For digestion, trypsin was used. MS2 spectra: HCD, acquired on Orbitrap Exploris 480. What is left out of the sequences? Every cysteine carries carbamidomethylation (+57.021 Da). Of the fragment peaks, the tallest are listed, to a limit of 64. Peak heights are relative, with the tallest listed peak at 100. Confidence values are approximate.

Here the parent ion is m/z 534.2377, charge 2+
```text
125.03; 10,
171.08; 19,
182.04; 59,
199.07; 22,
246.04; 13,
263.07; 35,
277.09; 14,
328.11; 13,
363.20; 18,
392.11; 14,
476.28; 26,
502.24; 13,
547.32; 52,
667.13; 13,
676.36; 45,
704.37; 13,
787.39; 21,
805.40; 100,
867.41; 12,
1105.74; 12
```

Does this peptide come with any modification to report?
Yes, modified as follows: oxidation on M2.

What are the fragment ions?
199.07 b2-CH4SO
263.07 b2
328.11 b3-CH4SO
363.20 y3
392.11 b3
476.28 y4
502.24 parent-CH4SO 2+
547.32 y5
676.36 y6
787.39 y7-H2O
805.40 y7

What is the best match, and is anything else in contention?
DM(+15.99)EEALTSR (prob. 99%)